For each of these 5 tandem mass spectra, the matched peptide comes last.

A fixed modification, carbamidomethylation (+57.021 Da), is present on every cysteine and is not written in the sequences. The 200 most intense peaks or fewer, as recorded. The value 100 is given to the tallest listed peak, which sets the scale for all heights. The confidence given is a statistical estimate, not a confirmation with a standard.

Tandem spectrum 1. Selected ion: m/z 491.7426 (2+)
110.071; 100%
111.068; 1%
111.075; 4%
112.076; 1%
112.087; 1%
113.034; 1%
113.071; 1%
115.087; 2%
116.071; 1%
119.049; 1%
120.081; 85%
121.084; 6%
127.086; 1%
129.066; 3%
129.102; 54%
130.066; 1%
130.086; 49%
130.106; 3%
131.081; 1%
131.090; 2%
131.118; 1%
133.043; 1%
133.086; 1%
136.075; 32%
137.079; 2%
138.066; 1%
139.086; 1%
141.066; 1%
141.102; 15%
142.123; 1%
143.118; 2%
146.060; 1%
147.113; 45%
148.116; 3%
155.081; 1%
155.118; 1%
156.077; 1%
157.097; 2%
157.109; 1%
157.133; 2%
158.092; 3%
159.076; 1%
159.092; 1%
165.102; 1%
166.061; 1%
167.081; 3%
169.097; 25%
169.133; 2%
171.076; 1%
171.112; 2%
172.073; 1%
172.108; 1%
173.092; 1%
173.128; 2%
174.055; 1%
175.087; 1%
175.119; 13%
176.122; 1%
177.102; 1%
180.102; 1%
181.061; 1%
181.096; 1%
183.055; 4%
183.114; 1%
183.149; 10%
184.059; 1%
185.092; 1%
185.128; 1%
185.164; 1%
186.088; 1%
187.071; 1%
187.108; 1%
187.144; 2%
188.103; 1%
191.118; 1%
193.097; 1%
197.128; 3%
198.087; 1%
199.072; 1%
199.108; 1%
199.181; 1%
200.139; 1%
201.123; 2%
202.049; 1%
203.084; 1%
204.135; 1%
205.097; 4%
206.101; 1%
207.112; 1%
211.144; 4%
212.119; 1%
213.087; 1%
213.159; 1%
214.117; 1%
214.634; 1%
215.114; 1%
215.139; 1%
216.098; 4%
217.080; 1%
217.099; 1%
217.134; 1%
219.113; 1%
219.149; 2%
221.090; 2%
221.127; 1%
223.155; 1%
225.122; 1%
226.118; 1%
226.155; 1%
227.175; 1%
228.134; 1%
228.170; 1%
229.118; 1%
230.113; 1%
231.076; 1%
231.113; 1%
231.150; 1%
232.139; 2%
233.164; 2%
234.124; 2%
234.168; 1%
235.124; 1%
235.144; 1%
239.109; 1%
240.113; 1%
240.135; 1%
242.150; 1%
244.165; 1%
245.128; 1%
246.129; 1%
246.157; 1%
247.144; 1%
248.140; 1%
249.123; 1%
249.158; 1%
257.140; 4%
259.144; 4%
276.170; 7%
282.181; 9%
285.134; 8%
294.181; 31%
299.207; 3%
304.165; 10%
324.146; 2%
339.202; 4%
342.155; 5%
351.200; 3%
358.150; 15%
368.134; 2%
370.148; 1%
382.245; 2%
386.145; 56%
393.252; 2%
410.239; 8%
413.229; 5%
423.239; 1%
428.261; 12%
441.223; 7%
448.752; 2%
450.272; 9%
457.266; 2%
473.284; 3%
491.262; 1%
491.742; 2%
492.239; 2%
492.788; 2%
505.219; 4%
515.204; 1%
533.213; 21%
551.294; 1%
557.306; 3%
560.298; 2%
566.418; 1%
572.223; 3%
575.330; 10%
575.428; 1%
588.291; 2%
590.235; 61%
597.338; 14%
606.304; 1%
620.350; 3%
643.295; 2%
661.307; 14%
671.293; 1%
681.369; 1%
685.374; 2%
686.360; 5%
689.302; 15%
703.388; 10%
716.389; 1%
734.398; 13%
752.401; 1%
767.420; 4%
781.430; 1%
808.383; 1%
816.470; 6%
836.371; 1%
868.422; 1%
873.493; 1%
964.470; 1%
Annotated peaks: 147.113 -> y1 | 294.181 -> y2 | 393.252 -> y3 | 450.272 -> y4 | 597.338 -> y5 | 734.398 -> y6 | 386.145 -> b3 | 533.213 -> b4 | 590.235 -> b5 | 689.302 -> b6 | 836.371 -> b7 | 129.102 -> y1-H2O | 130.086 -> y1-NH3 | 276.170 -> y2-H2O | 231.076 -> b2-H2O | 368.134 -> b3-H2O | 515.204 -> b4-H2O | 572.223 -> b5-H2O | 671.293 -> b6-H2O | 221.090 -> a2 | 358.150 -> a3 | 505.219 -> a4 | 661.307 -> a6 | 491.742 -> precursor²⁺ | 157.097 -> int GV | 177.102 -> int FG-CO | 205.097 -> int FG | 219.149 -> int VF-CO | 247.144 -> int VF | 257.140 -> int HF-CO | 285.134 -> int HF | 304.165 -> int FGV | 342.155 -> int HFG | 441.223 -> int HFGV | 110.071 -> H immonium | 120.081 -> F immonium | 136.075 -> Y immonium | 111.075 -> H immonium M+1 | 121.084 -> F immonium M+1 | 130.106 -> y1-H2O M+1 | 131.090 -> y1-NH3 M+1 | 137.079 -> Y immonium M+1 | 148.116 -> y1 M+1 | 206.101 -> int FG M+1 | 492.239 -> precursor²⁺ M+1
Top hit: [Formyl]-GYHFGVFK (0.85)
Modifications: formylation on the N-terminus; Calculated mass: 981.4709 Da; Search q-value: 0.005

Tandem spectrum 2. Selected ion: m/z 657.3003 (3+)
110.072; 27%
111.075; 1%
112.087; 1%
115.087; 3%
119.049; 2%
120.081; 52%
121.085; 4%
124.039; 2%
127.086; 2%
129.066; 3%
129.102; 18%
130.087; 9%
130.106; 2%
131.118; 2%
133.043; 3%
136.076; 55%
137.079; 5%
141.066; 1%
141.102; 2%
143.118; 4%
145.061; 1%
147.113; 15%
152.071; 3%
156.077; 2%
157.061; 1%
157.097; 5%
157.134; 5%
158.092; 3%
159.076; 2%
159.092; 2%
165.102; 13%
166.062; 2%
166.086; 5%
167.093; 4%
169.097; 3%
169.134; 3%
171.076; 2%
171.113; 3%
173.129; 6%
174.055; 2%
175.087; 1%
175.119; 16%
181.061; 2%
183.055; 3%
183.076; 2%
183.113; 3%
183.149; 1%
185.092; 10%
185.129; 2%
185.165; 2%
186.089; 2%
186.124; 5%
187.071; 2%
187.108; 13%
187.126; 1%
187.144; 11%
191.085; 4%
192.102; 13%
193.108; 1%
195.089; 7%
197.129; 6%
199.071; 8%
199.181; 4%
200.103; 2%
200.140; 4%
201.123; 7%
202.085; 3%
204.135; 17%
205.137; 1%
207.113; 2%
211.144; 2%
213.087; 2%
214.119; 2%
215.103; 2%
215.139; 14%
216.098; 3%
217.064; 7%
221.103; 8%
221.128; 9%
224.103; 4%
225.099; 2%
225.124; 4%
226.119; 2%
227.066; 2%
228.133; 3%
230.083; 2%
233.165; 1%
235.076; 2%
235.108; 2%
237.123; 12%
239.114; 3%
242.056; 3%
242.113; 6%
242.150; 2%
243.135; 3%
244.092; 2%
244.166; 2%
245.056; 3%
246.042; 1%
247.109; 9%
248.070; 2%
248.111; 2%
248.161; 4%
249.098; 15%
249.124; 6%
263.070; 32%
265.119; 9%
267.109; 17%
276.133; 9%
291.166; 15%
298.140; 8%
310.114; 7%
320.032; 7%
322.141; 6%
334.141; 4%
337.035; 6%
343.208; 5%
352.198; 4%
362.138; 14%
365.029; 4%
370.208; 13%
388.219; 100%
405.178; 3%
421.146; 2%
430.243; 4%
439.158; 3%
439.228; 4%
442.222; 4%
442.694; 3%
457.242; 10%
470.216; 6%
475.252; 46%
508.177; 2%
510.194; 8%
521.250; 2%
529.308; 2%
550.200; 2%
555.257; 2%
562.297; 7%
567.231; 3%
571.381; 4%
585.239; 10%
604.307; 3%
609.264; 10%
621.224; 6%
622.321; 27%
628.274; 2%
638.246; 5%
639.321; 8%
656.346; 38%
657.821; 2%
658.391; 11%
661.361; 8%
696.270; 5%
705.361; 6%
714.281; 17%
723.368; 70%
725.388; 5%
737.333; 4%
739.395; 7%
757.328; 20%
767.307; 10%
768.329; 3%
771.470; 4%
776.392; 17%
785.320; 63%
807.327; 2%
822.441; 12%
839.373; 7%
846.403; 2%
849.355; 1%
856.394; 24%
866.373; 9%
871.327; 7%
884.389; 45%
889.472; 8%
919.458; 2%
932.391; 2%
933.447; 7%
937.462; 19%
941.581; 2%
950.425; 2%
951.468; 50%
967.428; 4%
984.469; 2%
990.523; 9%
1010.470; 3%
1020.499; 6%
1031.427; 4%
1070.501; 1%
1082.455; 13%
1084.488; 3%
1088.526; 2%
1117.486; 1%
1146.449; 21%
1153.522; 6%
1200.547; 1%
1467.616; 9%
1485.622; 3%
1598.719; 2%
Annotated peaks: 147.113 -> y1 | 204.135 -> y2 | 291.166 -> y3 | 388.219 -> y4 | 475.252 -> y5 | 622.321 -> y6 | 723.368 -> y7 | 822.441 -> y8 | 937.462 -> y9 | 1084.488 -> y10 | 276.133 -> b2 | 470.216 -> b4 | 585.239 -> b5 | 714.281 -> b6 | 785.320 -> b7 | 884.389 -> b8 | 442.694 -> b8²⁺ | 1031.427 -> b9 | 1146.449 -> b10 | 839.373 -> b15²⁺ | 129.102 -> y1-H2O | 130.087 -> y1-NH3 | 186.124 -> y2-H2O | 187.108 -> y2-NH3 | 370.208 -> y4-H2O | 457.242 -> y5-H2O | 604.307 -> y6-H2O | 705.361 -> y7-H2O | 919.458 -> y9-H2O | 1020.499 -> y10-CH4SO | 567.231 -> b5-H2O | 696.270 -> b6-H2O | 767.307 -> b7-H2O | 866.373 -> b8-H2O | 967.428 -> b9-CH4SO | 1082.455 -> b10-CH4SO | 442.222 -> a4 | 757.328 -> a7 | 856.394 -> a8 | 143.118 -> int AV-CO | 145.061 -> int SG | 157.097 -> int SP-CO | 158.092 -> int QG-CO | 167.093 -> int GH-CO | 171.113 -> int AV | 173.129 -> int VT-CO | 183.113 -> int VT-H2O | 185.092 -> int SP | 186.089 -> int QG | 195.089 -> int GH | 201.123 -> int VT | 207.113 -> int FS-CO | 215.103 -> int DV | 221.128 -> int TF-CO | 224.103 -> int PSG-H2O | 235.076 -> int M[Oxidation]D-CO | 235.108 -> int FS | 242.113 -> int PSG | 249.124 -> int TF | 263.070 -> int M[Oxidation]D | 310.114 -> int GHD | 362.138 -> int VM[Oxidation]D | 439.158 -> int GHDE | 110.072 -> H immonium | 120.081 -> F immonium | 111.075 -> H immonium M+1 | 121.085 -> F immonium M+1 | 130.106 -> y1-H2O M+1 | 187.126 -> y2-H2O M+1 | 205.137 -> y2 M+1
Top hit: FQGHDEAVM[Oxidation]DVTFSPSGK selected as M+2 (0.99)
Modifications: oxidation on M9; Calculated mass: 1966.8731 Da; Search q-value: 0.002

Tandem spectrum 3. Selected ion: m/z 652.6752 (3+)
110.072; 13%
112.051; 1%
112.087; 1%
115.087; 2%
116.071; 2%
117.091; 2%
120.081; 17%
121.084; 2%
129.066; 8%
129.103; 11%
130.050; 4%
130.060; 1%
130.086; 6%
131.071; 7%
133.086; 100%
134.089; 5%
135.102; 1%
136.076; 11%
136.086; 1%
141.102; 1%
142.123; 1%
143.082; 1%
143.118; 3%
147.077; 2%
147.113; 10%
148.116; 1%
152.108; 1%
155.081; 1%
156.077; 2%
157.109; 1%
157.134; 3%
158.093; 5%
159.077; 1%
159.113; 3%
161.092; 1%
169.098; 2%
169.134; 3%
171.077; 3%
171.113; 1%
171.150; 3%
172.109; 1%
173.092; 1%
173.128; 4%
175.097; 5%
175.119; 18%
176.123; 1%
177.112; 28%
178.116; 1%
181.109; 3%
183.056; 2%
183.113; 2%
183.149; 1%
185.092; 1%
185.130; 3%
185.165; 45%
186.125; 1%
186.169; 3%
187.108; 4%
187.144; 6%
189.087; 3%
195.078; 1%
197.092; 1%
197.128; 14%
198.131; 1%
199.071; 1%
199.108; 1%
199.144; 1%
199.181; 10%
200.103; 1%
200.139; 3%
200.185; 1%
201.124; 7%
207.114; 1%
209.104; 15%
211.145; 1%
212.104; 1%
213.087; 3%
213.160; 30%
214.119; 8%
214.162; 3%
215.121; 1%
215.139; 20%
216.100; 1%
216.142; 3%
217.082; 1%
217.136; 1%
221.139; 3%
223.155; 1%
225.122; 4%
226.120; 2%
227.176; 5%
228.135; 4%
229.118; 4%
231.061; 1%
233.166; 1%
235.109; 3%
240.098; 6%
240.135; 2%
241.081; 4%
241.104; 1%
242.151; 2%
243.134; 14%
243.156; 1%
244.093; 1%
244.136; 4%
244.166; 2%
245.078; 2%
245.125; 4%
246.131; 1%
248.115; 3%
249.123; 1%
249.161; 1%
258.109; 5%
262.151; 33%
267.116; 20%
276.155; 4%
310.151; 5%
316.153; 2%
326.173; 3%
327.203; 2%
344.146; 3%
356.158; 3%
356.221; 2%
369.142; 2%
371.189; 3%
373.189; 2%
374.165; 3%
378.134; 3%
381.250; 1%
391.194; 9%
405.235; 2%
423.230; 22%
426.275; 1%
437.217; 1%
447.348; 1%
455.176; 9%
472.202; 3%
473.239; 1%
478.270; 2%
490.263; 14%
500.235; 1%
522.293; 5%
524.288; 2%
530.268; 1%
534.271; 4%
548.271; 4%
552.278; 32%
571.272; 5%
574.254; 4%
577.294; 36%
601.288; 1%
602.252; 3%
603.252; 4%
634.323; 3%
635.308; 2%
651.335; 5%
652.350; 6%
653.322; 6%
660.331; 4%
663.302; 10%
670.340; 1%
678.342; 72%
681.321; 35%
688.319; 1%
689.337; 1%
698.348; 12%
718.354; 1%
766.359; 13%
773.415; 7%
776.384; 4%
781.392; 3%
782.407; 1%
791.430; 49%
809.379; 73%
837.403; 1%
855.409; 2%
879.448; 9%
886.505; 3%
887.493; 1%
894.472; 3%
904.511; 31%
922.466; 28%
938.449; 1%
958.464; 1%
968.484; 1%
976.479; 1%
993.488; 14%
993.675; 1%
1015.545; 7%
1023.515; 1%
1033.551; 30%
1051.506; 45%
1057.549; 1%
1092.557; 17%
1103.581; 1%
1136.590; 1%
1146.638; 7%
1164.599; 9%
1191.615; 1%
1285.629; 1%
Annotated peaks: 175.119 -> y1 | 262.151 -> y2 | 391.194 -> y3 | 490.263 -> y4 | 577.294 -> y5 | 678.342 -> y6 | 791.430 -> y7 | 904.511 -> y8 | 1033.551 -> y9 | 1146.638 -> y10 | 209.104 -> b2 | 310.151 -> b3 | 552.278 -> b5 | 681.321 -> b6 | 809.379 -> b7 | 922.466 -> b8 | 1051.506 -> b9 | 1164.599 -> b10 | 157.109 -> y1-H2O | 158.093 -> y1-NH3 | 245.125 -> y2-NH3 | 374.165 -> y3-NH3 | 473.239 -> y4-NH3 | 660.331 -> y6-H2O | 773.415 -> y7-H2O | 886.505 -> y8-H2O | 1015.545 -> y9-H2O | 534.271 -> b5-H2O | 181.109 -> a2 | 653.322 -> a6 | 894.472 -> a8 | 1023.515 -> a9 | 1136.590 -> a10 | 155.081 -> int AT-H2O | 159.113 -> int SV-CO | 161.092 -> int TS-CO | 169.098 -> int SV-H2O | 171.077 -> int TS-H2O | 173.092 -> int AT | 187.108 -> int SV | 187.144 -> int TL-CO | 189.087 -> int TS | 197.128 -> int TL-H2O | 199.071 -> int ES-H2O | 199.181 -> int IL-CO | 201.124 -> int VE-CO | 215.139 -> int TL | 217.082 -> int ES | 225.122 -> int LE-H2O | 227.176 -> int IL | 229.118 -> int VE | 240.098 -> int EQ-H2O | 242.151 -> int QI | 243.134 -> int LE | 258.109 -> int EQ | 316.153 -> int SVE | 356.221 -> int IEI | 500.235 -> int LEEQ | 110.072 -> H immonium | 112.087 -> R-NH3 immonium | 176.123 -> y1 M+1 | 198.131 -> int TL-H2O M+1 | 200.185 -> int IL-CO M+1 | 216.142 -> int TL M+1 | 241.104 -> int EQ-H2O M+1 | 243.156 -> int QI M+1 | 244.136 -> int LE M+1 | 246.131 -> y2-NH3 M+1
Top hit: HATLEEQIEILTSVESR selected as M+1 (0.90)
Modifications: none; Calculated mass: 1954.0007 Da

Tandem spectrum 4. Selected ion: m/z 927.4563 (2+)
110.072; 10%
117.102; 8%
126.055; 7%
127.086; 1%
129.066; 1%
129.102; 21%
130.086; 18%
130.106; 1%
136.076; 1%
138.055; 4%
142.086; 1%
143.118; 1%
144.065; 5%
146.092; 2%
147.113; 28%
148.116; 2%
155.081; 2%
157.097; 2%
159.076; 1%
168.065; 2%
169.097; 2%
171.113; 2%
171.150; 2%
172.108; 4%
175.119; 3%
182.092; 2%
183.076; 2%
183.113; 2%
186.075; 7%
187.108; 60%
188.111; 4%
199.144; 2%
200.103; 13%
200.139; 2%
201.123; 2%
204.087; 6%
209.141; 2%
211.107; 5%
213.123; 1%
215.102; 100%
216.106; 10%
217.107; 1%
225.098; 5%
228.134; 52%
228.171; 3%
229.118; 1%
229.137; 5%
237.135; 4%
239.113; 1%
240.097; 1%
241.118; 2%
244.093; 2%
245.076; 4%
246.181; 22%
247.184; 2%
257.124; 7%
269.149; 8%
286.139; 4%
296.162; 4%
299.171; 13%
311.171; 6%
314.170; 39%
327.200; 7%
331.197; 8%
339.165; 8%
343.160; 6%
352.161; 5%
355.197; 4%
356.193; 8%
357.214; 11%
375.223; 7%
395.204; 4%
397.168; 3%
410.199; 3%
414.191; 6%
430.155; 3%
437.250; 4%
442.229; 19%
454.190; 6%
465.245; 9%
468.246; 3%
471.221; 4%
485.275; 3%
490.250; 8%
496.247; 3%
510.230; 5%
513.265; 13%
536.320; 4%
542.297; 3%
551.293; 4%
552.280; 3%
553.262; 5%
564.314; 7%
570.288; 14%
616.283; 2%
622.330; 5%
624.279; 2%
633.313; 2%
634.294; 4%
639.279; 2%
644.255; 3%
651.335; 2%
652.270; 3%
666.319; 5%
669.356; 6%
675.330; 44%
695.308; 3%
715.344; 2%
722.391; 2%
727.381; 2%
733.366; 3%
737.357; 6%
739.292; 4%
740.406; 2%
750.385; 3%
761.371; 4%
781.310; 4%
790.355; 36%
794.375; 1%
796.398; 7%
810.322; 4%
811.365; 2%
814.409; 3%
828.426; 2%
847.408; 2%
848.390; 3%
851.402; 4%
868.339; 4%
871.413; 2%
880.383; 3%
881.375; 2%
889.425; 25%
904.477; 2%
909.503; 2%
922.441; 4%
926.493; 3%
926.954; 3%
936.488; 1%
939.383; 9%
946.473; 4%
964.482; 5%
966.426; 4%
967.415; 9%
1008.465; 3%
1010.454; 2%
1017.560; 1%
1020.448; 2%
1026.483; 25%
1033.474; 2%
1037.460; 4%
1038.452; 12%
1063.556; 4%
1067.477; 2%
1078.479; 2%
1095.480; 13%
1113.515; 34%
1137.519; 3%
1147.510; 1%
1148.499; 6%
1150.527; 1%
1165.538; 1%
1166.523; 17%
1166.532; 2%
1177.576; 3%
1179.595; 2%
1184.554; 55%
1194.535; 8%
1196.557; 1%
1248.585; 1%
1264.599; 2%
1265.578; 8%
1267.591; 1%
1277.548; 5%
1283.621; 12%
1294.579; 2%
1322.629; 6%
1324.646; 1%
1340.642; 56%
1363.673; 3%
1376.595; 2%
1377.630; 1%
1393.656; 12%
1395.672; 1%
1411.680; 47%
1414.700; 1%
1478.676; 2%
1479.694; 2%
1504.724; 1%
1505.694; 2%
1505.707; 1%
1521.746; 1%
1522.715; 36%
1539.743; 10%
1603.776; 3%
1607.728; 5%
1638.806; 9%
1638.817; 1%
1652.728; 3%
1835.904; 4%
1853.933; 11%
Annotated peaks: 147.113 -> y1 | 246.181 -> y2 | 375.223 -> y3 | 490.250 -> y4 | 675.330 -> y6 | 790.355 -> y7 | 889.425 -> y8 | 1026.483 -> y9 | 1113.515 -> y10 | 1184.554 -> y11 | 1283.621 -> y12 | 1340.642 -> y13 | 1411.680 -> y14 | 1539.743 -> y15 | 1638.806 -> y16 | 215.102 -> b2 | 314.170 -> b3 | 442.229 -> b4 | 513.265 -> b5 | 570.288 -> b6 | 669.356 -> b7 | 964.482 -> b10 | 1063.556 -> b11 | 1478.676 -> b15 | 1607.728 -> b16 | 129.102 -> y1-H2O | 130.086 -> y1-NH3 | 228.171 -> y2-H2O | 357.214 -> y3-H2O | 871.413 -> y8-H2O | 1008.465 -> y9-H2O | 1166.532 -> y11-H2O | 633.313 -> y12-H2O²⁺ | 1322.629 -> y13-H2O | 1522.715 -> y15-NH3 | 761.371 -> y15-H2O²⁺ | 296.162 -> b3-H2O | 552.280 -> b6-H2O | 553.262 -> b6-NH3 | 946.473 -> b10-H2O | 187.108 -> a2 | 485.275 -> a5 | 542.297 -> a6 | 936.488 -> a10 | 926.954 -> precursor²⁺ | 129.066 -> int AG | 143.118 -> int VA-CO | 157.097 -> int GV | 159.076 -> int AS | 171.113 -> int VA | 171.150 -> int VV-CO | 172.108 -> int QA-CO | 199.144 -> int VV | 200.103 -> int QA | 200.139 -> int VQ-CO | 201.123 -> int EV-CO | 209.141 -> int HV-CO | 211.107 -> int EV-H2O | 225.098 -> int SH | 228.134 -> int VQ | 229.118 -> int EV | 237.135 -> int HV | 244.093 -> int QD | 245.076 -> int DE | 257.124 -> int QAG | 299.171 -> int VQA | 327.200 -> int VVQ | 352.161 -> int HVD | 356.193 -> int VQAG | 395.204 -> int VASH | 430.155 -> int GQDE | 110.072 -> H immonium | 130.106 -> y1-H2O M+1 | 148.116 -> y1 M+1 | 188.111 -> a2 M+1 | 216.106 -> b2 M+1 | 229.137 -> int VQ M+1 | 247.184 -> y2 M+1
Top hit: DVVQAGVASHVDGQDEVK selected as M+1 (0.99)
Modifications: none; Calculated mass: 1851.8963 Da; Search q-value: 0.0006

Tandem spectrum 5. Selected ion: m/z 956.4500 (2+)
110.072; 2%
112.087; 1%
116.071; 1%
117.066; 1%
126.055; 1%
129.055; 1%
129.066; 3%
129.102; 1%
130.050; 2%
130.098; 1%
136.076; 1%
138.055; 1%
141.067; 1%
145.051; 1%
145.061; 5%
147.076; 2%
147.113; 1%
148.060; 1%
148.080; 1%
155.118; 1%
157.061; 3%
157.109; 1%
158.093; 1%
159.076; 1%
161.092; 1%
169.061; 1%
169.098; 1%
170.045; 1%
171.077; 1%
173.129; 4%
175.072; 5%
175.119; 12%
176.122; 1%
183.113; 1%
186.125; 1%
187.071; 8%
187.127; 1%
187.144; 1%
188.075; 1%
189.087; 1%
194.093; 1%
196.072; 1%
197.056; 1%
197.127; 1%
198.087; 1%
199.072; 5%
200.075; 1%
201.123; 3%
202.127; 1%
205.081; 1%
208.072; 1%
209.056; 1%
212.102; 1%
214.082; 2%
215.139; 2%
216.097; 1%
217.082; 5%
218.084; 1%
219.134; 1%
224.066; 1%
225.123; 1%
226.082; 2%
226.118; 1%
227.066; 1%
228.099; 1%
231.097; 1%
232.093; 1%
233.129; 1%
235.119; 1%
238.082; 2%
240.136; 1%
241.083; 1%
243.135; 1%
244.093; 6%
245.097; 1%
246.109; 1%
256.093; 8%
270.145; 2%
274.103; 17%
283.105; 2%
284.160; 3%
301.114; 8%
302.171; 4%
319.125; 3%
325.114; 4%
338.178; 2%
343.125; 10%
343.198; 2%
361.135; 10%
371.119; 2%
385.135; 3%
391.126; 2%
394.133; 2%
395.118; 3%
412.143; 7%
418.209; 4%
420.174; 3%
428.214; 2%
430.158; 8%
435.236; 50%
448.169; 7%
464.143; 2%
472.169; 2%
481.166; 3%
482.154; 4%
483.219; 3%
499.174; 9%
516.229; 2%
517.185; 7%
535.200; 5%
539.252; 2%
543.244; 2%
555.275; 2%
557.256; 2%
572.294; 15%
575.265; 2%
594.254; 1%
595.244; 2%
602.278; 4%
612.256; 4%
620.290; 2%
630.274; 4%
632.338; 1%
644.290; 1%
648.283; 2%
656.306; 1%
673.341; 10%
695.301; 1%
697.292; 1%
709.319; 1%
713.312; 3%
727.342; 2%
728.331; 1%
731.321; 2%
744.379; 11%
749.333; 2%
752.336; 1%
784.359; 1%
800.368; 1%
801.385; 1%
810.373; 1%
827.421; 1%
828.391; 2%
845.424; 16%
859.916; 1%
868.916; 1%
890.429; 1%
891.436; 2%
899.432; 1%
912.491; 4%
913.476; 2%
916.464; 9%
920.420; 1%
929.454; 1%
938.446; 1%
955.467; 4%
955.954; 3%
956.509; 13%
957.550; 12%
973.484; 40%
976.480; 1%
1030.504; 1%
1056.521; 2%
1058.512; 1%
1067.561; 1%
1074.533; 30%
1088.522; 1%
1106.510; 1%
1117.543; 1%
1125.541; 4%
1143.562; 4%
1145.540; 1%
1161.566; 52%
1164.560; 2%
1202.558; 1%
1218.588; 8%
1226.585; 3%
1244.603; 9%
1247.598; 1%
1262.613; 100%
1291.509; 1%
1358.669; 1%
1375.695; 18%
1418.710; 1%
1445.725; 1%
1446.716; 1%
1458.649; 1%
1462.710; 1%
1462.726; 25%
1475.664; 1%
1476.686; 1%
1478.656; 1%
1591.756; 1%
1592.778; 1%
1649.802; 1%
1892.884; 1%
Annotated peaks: 175.119 -> y1 | 338.178 -> y2 | 435.236 -> y3 | 572.294 -> y4 | 673.341 -> y5 | 744.379 -> y6 | 845.424 -> y7 | 916.464 -> y8 | 973.484 -> y9 | 1074.533 -> y10 | 1161.566 -> y11 | 1262.613 -> y12 | 1375.695 -> y13 | 1462.726 -> y14 | 175.072 -> b2 | 319.125 -> b4 | 448.169 -> b5 | 535.200 -> b6 | 648.283 -> b7 | 749.333 -> b8 | 1475.664 -> b16 | 157.109 -> y1-H2O | 158.093 -> y1-NH3 | 418.209 -> y3-NH3 | 827.421 -> y7-H2O | 899.432 -> y8-NH3 | 1056.521 -> y10-H2O | 1143.562 -> y11-H2O | 1244.603 -> y12-H2O | 1358.669 -> y13-NH3 | 157.061 -> b2-H2O | 244.093 -> b3-H2O | 301.114 -> b4-H2O | 430.158 -> b5-H2O | 517.185 -> b6-H2O | 630.274 -> b7-H2O | 731.321 -> b8-H2O | 147.076 -> a2 | 420.174 -> a5 | 620.290 -> a7 | 117.066 -> int SG-CO | 129.066 -> int GA | 141.067 -> int TG-H2O | 145.061 -> int SG | 159.076 -> int TG | 161.092 -> int TS-CO | 169.061 -> int GE-H2O | 171.077 -> int TS-H2O | 173.129 -> int SI-CO | 183.113 -> int SI-H2O | 187.071 -> int GE | 187.144 -> int IT-CO | 189.087 -> int TS | 197.127 -> int IT-H2O | 199.072 -> int ES-H2O | 201.123 -> int SI | 214.082 -> int SSG-H2O | 215.139 -> int IT | 217.082 -> int ES | 228.099 -> int STG-H2O | 232.093 -> int SSG | 235.119 -> int HP | 246.109 -> int STG | 256.093 -> int SGE-H2O | 274.103 -> int SGE | 284.160 -> int SIT-H2O | 302.171 -> int SIT | 361.135 -> int SSGE | 110.072 -> H immonium | 112.087 -> R-NH3 immonium | 136.076 -> Y immonium | 148.080 -> a2 M+1 | 176.122 -> y1 M+1 | 188.075 -> int GE M+1 | 200.075 -> int ES-H2O M+1 | 202.127 -> int SI M+1 | 218.084 -> int ES M+1 | 245.097 -> b3-H2O M+1
Top hit: SSSGESITSTGATATHPYR selected as M+2 (0.99)
Modifications: none; Calculated mass: 1908.8813 Da; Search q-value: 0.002

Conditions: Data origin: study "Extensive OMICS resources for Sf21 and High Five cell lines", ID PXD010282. The study's record names Spodoptera frugiperda and Trichoplusia ni. Proteolytic enzyme: trypsin. Fragment m/z values are singly charged equivalents where a charge could be assigned, and as recorded otherwise.